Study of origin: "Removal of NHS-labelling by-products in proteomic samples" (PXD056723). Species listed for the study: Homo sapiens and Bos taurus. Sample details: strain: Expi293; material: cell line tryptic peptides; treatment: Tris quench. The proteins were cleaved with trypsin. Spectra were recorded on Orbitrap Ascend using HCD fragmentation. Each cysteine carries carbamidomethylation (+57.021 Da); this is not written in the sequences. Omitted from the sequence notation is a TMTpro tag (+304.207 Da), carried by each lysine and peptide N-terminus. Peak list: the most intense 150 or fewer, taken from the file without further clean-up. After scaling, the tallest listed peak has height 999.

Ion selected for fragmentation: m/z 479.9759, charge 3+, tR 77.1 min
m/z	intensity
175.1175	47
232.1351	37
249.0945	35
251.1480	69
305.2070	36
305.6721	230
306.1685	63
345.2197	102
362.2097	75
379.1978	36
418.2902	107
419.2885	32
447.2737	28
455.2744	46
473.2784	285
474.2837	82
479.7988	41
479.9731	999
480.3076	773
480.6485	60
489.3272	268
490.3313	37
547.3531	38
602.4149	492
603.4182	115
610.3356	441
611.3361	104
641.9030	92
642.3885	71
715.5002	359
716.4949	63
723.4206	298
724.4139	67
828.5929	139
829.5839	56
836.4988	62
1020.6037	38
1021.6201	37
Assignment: LALILHQLGR (0.99)
Modified residues: only the fixed ones | Chemical formula: C60[13C]7H117N17[15N]2O15 | Theoretical neutral mass: 1436.9152 Da | Precursor mass error: -6.5 ppm | Matched intensity: 87% | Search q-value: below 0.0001 | Measured neutral mass: 1436.906 Da
Fragment assignments:
- 479.97: p^3
- 480.31: p^3 13C
- 602.41: b3
- 610.34: y5
- 715.50: b4
- 723.42: y6
- 473.28: y4
- 489.33: b2
- 305.67: y5^2
- 828.59: b5
- 603.42: b3 13C
- 418.29: b1
- 611.34: y5 13C
- 345.22: y3
- 474.28: y4 13C
- 362.21: y6^2
- 251.15: LH internal
- 836.50: y7
- 175.12: y1
- 547.35: b7^2
- 1020.60: y9
- 490.33: b2 13C
- 232.14: y2